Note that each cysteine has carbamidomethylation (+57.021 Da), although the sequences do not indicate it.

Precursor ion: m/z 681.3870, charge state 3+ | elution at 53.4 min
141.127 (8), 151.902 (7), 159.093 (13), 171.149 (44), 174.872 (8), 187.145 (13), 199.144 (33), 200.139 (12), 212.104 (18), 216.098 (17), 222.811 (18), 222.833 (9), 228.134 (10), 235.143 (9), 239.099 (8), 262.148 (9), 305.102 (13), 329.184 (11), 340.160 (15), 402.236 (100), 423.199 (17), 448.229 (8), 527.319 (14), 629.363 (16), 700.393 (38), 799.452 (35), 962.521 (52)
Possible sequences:
  VVTNLPNQTLYVANLPSAK - very likely, 90%
Modified residues: none
Formula: C92H152N24O28
Theoretical neutral mass: 2041.1208 Da
Precursor error: +9.0 ppm
Explained intensity: 74%
Cleavages seen: 7 of 18
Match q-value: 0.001
Taxon: Sordaria macrospora
Order taken from the database: T3-L5, P6-L10, N14-L15, P16-K19
Peaks accounted for:
141.127 8 ?
151.902 7 ?
159.093 13 ?
171.149 44 a2
174.872 8 ?
187.145 13 ?
199.144 33 b2
200.139 12 y2-H2O
212.104 18 PN internal
216.098 17 TN internal
222.811 18 ?
222.833 9 ?
228.134 10 NL internal
235.143 9 ?
239.099 8 ?
262.148 9 ?
305.102 13 ?
329.184 11 TNL internal
340.160 15 PNQ internal
402.236 100 y4
423.199 17 ?
448.229 8 ?
527.319 14 b5
629.363 16 y6
700.393 38 y7
799.452 35 y8
962.521 52 y9

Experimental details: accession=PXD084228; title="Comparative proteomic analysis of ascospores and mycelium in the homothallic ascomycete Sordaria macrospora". Sample from Sordaria macrospora. The sample: genotype: wild type; medium: SWG medium. Peptides were produced with trypsin as the protease. Which instrument and fragmentation? Q Exactive HF and HCD.